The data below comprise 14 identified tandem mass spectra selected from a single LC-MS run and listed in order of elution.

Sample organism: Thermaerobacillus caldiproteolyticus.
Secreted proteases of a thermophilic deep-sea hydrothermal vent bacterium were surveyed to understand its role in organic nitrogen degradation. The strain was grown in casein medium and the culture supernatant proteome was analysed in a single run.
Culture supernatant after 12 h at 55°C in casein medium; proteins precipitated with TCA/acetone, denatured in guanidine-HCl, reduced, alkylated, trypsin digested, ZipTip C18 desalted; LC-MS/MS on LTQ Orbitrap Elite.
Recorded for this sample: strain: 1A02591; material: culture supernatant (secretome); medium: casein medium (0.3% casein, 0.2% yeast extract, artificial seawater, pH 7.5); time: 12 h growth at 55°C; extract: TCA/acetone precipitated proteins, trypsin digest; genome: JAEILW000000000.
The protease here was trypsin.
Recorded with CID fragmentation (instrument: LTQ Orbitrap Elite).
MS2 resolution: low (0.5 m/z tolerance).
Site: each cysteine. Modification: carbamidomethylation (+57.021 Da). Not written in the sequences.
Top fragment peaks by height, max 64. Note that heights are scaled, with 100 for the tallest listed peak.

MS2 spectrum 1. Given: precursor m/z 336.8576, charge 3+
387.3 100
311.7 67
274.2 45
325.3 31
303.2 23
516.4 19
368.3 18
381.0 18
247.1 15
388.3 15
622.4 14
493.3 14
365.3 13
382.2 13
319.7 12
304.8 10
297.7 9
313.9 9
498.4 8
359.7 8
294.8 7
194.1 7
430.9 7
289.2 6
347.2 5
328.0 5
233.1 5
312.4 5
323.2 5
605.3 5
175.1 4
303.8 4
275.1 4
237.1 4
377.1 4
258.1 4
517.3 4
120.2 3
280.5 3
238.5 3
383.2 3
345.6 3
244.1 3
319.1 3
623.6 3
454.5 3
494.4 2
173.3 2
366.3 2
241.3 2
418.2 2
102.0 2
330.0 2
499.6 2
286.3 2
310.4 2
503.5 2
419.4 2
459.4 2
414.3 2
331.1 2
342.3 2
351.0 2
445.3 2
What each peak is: 387.3 [y3+], 311.7 [b5++], 274.2 [y2+], 516.4 [y4+], 368.3 [b6++], 247.1 [b4++], 388.3 [y3+ isotope], 622.4 [b5+], 493.3 [b4+], 365.3 [b3+], 313.9 [y5-H2O++], 347.2 [b3-H2O+], 175.1 [y1+], 237.1 [b2+], 517.3 [y4+ isotope], 623.6 [b5+ isotope], 494.4 [b4+ isotope], 366.3 [b3+ isotope]
What it could be:
1. HVQQELVR (confidence 0.99)

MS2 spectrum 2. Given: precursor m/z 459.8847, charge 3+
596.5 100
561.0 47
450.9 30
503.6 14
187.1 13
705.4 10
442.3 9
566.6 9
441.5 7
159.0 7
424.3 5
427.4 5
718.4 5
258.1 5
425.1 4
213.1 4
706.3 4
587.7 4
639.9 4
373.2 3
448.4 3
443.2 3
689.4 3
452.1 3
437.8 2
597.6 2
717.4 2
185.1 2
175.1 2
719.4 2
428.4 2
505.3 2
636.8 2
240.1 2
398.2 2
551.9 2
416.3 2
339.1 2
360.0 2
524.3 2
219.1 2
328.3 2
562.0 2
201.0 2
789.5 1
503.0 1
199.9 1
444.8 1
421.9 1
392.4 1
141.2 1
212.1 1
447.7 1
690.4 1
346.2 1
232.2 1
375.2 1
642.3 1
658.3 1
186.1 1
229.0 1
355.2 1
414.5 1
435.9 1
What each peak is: 596.5 [y11++], 561.0 [y10++], 450.9 [y8-H2O++], 503.6 [y9++], 187.1 [b2+], 442.3 [b5-H2O+], 159.0 [a2+], 424.3 [y7++], 258.1 [b3+], 373.2 [b4+], 443.2 [b5-H2O+ isotope]
What it could be:
1. DAADSAPQFGDRK (confidence 0.90)

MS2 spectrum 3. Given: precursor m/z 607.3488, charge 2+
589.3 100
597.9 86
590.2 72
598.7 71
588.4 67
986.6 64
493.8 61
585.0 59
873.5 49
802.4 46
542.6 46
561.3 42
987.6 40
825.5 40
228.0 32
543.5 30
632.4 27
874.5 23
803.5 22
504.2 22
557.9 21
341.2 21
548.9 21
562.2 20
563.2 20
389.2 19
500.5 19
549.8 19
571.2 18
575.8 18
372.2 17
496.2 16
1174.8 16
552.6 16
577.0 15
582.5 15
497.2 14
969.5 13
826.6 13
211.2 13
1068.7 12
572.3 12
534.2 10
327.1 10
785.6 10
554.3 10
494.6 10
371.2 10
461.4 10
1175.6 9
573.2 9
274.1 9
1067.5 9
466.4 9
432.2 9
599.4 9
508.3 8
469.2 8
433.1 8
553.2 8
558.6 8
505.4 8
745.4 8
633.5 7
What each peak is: 597.9 [p-H2O++], 986.6 [y9+], 493.8 [y9++], 873.5 [y8+], 802.4 [y7+], 987.6 [y9+ isotope], 825.5 [b8+], 228.0 [b2+], 632.4 [y5+], 874.5 [y8+ isotope], 803.5 [y7+ isotope], 504.2 [y4+], 557.9 [y10++], 341.2 [b3+], 389.2 [y3+], 372.2 [y3-NH3+], 969.5 [y9-NH3+], 826.6 [b8+ isotope], 211.2 [b2-NH3+], 554.3 [a6+], 371.2 [y3-H2O+], 1067.5 [b10+], 469.2 [b5+], 505.4 [y4+ isotope], 745.4 [y6+], 633.5 [y5+ isotope]
What it could be:
1. VQLAGIKDQNK (confidence 0.99)

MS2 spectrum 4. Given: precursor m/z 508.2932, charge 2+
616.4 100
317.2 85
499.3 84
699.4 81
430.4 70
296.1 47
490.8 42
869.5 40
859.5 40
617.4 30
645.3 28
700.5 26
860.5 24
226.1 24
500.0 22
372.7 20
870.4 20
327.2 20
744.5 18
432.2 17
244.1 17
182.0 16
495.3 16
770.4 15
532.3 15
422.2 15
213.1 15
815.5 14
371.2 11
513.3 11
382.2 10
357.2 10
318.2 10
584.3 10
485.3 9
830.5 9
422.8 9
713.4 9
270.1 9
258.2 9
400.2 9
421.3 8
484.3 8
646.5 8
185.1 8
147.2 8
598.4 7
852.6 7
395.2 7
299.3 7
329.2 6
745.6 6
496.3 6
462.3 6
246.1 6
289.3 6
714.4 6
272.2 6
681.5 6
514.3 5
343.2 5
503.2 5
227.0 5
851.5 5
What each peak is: 616.4 [y6+], 317.2 [y3+], 499.3 [p-H2O++], 699.4 [b7+], 430.4 [y8++], 869.5 [b9+], 859.5 [y8+], 617.4 [y6+ isotope], 700.5 [b7+ isotope], 860.5 [y8+ isotope], 372.7 [y7++], 870.4 [b9+ isotope], 744.5 [y7+], 432.2 [y4+], 244.1 [a3+], 495.3 [b5-H2O+], 770.4 [b8+], 513.3 [b5+], 382.2 [b4-H2O+], 584.3 [b6+], 400.2 [b4+], 147.2 [y1+], 598.4 [y6-H2O+], 852.6 [b9-NH3+], 745.6 [y7+ isotope], 246.1 [y2+], 272.2 [b3+], 503.2 [y5+], 851.5 [b9-H2O+]
What it could be:
1. GVDKLADAVK (confidence 0.99)

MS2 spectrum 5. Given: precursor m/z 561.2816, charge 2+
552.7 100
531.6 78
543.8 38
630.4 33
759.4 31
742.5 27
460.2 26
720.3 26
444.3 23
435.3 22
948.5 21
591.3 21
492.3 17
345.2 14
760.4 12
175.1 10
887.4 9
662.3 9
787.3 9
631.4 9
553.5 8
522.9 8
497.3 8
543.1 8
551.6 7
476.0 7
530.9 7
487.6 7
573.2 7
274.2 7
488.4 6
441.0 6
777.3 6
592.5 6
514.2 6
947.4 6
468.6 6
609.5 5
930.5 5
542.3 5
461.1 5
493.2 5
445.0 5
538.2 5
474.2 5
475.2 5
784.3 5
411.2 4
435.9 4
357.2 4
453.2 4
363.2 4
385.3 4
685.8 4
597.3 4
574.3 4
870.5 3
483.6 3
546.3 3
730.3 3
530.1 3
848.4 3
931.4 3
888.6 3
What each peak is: 552.7 [p-H2O++], 630.4 [y6+], 759.4 [y7+], 460.2 [y4+], 444.3 [y8++], 435.3 [y8-H2O++], 591.3 [b5+], 492.3 [b4+], 345.2 [y3+ or b3-H2O+], 760.4 [y7+ isotope], 175.1 [y1+], 887.4 [y8+], 662.3 [b6+], 631.4 [y6+ isotope], 573.2 [b5-H2O+], 274.2 [y2+], 777.3 [b7+], 514.2 [y5-NH3+], 947.4 [b9+], 930.5 [b9-NH3+], 461.1 [y4+ isotope], 493.2 [b4+ isotope], 474.2 [b4-H2O+], 363.2 [b3+], 848.4 [b8+], 931.4 [b9-NH3+ isotope]
What it could be:
1. FSQEVADAVR (confidence 0.99)

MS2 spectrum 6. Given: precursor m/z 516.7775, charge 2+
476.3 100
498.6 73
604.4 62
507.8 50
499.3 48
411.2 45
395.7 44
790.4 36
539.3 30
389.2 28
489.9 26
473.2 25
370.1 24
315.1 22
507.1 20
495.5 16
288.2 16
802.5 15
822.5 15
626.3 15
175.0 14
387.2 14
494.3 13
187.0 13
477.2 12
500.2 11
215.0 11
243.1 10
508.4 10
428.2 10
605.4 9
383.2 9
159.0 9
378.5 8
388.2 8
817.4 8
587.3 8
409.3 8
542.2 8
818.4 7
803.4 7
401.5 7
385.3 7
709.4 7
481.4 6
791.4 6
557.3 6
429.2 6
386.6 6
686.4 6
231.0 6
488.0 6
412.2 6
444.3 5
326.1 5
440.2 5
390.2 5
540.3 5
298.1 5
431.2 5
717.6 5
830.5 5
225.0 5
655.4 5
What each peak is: 476.3 [y4+], 604.4 [y5+], 507.8 [p-H2O++], 411.2 [b3-H2O+], 395.7 [y6++], 790.4 [y6+], 539.3 [b4-H2O+], 389.2 [y3+], 288.2 [y2+], 626.3 [b5-H2O+], 175.0 [y1+], 477.2 [y4+ isotope], 215.0 [a2+], 243.1 [b2+], 605.4 [y5+ isotope], 159.0 [imm(W)], 587.3 [y5-NH3+], 791.4 [y6+ isotope], 557.3 [b4+], 429.2 [b3+], 390.2 [y3+ isotope], 225.0 [b2-H2O+]
What it could be:
1. ELWQSTIR (confidence 0.99)

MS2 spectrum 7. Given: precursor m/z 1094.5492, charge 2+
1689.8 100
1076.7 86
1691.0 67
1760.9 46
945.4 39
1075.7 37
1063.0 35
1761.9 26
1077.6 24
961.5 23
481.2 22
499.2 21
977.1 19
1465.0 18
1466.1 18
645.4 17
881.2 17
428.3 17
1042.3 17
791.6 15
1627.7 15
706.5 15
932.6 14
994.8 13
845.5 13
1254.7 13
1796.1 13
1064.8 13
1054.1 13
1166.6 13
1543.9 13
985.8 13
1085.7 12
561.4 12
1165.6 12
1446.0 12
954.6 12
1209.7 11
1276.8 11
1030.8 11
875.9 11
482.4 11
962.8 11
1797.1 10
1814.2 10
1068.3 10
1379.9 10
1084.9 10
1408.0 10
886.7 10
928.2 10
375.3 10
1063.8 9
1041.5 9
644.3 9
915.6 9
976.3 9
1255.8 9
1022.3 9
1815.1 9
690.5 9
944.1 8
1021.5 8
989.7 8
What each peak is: 1689.8 [y16+], 1691.0 [y16+ isotope], 1760.9 [y17+], 945.4 [y18++], 1761.9 [y17+ isotope], 961.5 [y9+], 481.2 [b5-H2O+], 499.2 [b5+], 1465.0 [y14+], 1466.1 [y14+ isotope], 881.2 [y17++], 428.3 [b4+], 791.6 [y7+], 1627.7 [b16+], 706.5 [b7-H2O+], 994.8 [y19++], 845.5 [y16++], 1085.7 [p-H2O++], 561.4 [y5+], 1165.6 [y11+], 1209.7 [b12-H2O+], 1408.0 [y13+], 375.3 [y3+], 690.5 [y6+]
What it could be:
1. EAVKAPQGNQGFGLTEADLDK (confidence 0.99)

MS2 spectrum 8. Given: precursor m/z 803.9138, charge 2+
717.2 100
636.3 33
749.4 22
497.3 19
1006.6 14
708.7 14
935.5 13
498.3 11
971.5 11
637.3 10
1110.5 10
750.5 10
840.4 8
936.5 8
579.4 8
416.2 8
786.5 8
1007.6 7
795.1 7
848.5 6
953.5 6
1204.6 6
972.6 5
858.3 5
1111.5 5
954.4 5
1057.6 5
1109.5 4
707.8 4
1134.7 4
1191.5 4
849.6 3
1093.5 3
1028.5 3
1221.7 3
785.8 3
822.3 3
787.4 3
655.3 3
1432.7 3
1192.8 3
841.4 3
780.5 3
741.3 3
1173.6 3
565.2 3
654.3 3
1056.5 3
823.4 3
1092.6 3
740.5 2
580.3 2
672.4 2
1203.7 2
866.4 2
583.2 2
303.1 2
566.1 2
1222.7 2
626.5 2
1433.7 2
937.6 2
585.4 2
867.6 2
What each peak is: 717.2 [y13++], 636.3 [y5+], 749.4 [y6+], 1006.6 [y9+], 935.5 [y8+], 971.5 [b10+], 637.3 [y5+ isotope], 750.5 [y6+ isotope], 840.4 [b9-H2O+], 936.5 [y8+ isotope], 579.4 [y4+], 416.2 [y3+], 1007.6 [y9+ isotope], 795.1 [p-H2O++], 848.5 [y7+], 953.5 [b10-H2O+], 1204.6 [y11-NH3+], 972.6 [b10+ isotope], 858.3 [b9+], 1134.7 [y10+], 1191.5 [b12+], 849.6 [y7+ isotope], 1028.5 [b11+], 1221.7 [y11+], 655.3 [b7-NH3+], 741.3 [b8-H2O+], 1173.6 [b12-H2O+], 654.3 [b7-H2O+], 580.3 [y4+ isotope], 672.4 [b7+], 1203.7 [y11-H2O+], 583.2 [b6-H2O+], 303.1 [y2+], 1222.7 [y11+ isotope]
What it could be:
1. SSPNSQASVIGYLQR (confidence 0.99)

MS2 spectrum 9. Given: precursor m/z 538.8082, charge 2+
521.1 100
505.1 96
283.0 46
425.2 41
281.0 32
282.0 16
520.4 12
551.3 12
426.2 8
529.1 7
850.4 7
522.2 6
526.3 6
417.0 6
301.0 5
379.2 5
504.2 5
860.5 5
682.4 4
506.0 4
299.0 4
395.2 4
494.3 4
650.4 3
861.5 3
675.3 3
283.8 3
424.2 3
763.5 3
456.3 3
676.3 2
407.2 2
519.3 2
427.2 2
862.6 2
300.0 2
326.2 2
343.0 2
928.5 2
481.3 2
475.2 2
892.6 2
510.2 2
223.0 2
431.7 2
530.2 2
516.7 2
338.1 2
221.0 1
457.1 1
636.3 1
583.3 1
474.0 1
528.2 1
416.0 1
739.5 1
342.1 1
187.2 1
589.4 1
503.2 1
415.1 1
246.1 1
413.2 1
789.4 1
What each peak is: 551.3 [y5+], 526.3 [b5+], 682.4 [b7+], 395.2 [y3+], 494.3 [y4+], 650.4 [y6+], 763.5 [y7+]
What it could be:
1. ALELVGVGYR (confidence 0.90)

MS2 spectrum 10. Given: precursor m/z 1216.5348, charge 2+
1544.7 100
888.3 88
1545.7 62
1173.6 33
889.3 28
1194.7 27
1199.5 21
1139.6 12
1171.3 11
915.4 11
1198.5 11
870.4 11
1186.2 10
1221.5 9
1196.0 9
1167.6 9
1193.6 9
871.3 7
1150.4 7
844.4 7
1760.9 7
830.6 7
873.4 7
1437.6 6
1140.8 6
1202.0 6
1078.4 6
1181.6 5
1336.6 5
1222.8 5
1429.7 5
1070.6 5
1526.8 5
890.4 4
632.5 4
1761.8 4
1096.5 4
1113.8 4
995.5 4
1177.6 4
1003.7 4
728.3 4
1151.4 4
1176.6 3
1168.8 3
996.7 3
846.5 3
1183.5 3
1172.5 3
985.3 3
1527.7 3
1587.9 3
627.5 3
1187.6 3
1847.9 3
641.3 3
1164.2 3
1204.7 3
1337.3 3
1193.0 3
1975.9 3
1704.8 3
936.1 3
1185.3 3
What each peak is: 1544.7 [b14+], 888.3 [y7+], 1545.7 [b14+ isotope], 889.3 [y7+ isotope], 870.4 [y7-H2O+], 1221.5 [y10+], 1193.6 [b11-H2O+], 1150.4 [y9+], 1437.6 [y12+], 1336.6 [y11+], 1429.7 [b13+], 1526.8 [b14-H2O+], 1096.5 [b10+], 995.5 [b9+], 728.3 [y6+], 1151.4 [y9+ isotope], 985.3 [y8-H2O+], 641.3 [y5+], 1704.8 [b15+]
What it could be:
1. YLYGASPSRTDAFDCSSFTMR (confidence 0.99)

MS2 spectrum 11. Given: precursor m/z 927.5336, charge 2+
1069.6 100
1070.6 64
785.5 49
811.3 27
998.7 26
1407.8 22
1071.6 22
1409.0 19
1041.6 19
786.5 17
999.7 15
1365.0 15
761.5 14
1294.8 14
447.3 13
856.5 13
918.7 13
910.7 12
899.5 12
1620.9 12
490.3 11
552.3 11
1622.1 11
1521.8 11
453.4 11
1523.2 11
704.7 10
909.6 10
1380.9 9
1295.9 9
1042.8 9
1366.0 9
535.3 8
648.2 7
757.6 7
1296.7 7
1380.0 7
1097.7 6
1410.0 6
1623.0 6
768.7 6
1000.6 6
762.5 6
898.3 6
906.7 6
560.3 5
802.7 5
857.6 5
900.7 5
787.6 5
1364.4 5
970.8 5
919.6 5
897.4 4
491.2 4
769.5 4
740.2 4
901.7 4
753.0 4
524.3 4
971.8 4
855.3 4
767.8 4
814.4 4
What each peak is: 1069.6 [b11+], 1070.6 [b11+ isotope], 785.5 [y7+], 998.7 [b10+], 1407.8 [b14+], 1409.0 [b14+ isotope], 1041.6 [a11+], 999.7 [b10+ isotope], 1294.8 [b13+], 447.3 [y4+], 856.5 [y8+], 918.7 [p-H2O++], 1620.9 [b16+], 490.3 [b4+], 1622.1 [b16+ isotope], 1521.8 [b15+], 704.7 [b14++], 909.6 [b9-H2O+], 1295.9 [b13+ isotope], 535.3 [b11++], 757.6 [b7+], 1097.7 [y11+], 560.3 [y5+], 857.6 [y8+ isotope], 491.2 [b4+ isotope], 814.4 [b8+]
What it could be:
1. YGLRPGIGLAAPQINVSK (confidence 0.99)

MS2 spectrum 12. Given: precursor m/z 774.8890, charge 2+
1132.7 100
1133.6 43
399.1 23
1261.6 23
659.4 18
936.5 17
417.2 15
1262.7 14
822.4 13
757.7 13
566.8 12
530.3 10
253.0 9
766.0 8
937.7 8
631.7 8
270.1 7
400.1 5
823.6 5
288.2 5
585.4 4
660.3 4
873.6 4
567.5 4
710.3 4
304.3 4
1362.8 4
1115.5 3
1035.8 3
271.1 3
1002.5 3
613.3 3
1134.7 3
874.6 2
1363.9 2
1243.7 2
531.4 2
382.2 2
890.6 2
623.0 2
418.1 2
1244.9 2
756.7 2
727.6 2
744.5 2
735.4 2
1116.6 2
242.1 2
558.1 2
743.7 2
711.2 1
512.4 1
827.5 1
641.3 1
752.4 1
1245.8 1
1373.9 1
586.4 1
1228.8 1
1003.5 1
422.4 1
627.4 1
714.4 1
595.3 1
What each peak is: 1132.7 [y9+], 1133.6 [y9+ isotope], 399.1 [b3-H2O+], 1261.6 [y10+], 659.4 [y5+], 936.5 [y7+], 417.2 [b3+ or y3+], 1262.7 [y10+ isotope], 822.4 [y6+], 566.8 [y9++], 530.3 [y4+], 766.0 [p-H2O++], 937.7 [y7+ isotope], 270.1 [b2-H2O+], 400.1 [b3-H2O+ isotope], 823.6 [y6+ isotope], 288.2 [b2+], 585.4 [a5+], 660.3 [y5+ isotope], 710.3 [b6-NH3+], 304.3 [y2+], 1362.8 [y11+], 1002.5 [b8-NH3+], 613.3 [b5+], 1363.9 [y11+ isotope], 1243.7 [y10-H2O+], 531.4 [y4+ isotope], 711.2 [b6-NH3+ isotope], 1003.5 [b8-NH3+ isotope]
What it could be:
1. WTEPVNYELLER (confidence 0.99)

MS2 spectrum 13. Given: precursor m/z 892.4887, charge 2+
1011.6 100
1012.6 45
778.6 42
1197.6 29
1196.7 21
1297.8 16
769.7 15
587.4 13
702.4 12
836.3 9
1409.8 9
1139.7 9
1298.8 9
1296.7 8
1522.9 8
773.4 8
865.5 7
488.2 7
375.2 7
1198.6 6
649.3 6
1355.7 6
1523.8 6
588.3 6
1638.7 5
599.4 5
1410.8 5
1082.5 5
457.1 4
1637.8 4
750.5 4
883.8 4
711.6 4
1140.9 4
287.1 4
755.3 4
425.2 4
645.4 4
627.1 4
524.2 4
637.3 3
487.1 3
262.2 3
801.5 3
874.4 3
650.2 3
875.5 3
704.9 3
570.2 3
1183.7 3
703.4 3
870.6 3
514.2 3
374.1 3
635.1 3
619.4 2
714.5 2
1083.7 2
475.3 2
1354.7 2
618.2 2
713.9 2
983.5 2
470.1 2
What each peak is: 1011.6 [y9+], 1012.6 [y9+ isotope], 778.6 [y14++], 1197.6 [b11+], 1196.7 [y11+], 1297.8 [y12+], 769.7 [y14-H2O++], 587.4 [y5+], 702.4 [y6+], 836.3 [y15++], 1409.8 [b13+], 1139.7 [y10+], 1298.8 [y12+ isotope], 1296.7 [b12+], 1522.9 [b14+], 773.4 [b7+], 488.2 [y4+], 375.2 [y3+], 1198.6 [b11+ isotope], 1523.8 [b14+ isotope], 588.3 [b5+], 1638.7 [b15+ isotope], 1410.8 [b13+ isotope], 1082.5 [b10+], 1637.8 [b15+], 1140.9 [y10+ isotope], 755.3 [b7-H2O+], 645.4 [b6+], 487.1 [b4+], 262.2 [y2+], 801.5 [y7+], 570.2 [b5-H2O+], 703.4 [y6+ isotope], 1083.7 [b10+ isotope], 713.9 [y13++], 983.5 [b9+], 470.1 [b4-NH3+]
What it could be:
1. IDEETGKPLVDVILDK (confidence 0.99)

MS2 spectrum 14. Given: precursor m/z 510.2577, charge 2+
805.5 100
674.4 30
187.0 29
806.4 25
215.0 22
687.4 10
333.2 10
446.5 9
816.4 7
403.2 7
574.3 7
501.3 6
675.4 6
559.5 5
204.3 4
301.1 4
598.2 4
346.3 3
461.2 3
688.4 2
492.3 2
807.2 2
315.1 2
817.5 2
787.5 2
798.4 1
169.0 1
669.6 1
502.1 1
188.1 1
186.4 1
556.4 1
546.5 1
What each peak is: 805.5 [y7+], 674.4 [y6+], 187.0 [a2+ or y2-NH3+], 806.4 [y7+ isotope], 215.0 [b2+], 687.4 [b6+], 333.2 [y3+], 446.5 [y4+], 816.4 [b7+], 403.2 [y7++], 574.3 [b5+], 501.3 [p-H2O++], 675.4 [y6+ isotope], 559.5 [y5+], 204.3 [y2+], 346.3 [b3+], 461.2 [b4+], 688.4 [b6+ isotope], 817.5 [b7+ isotope], 787.5 [y7-H2O+], 798.4 [b7-H2O+]
What it could be:
1. DVMDLLEGK (confidence 0.99)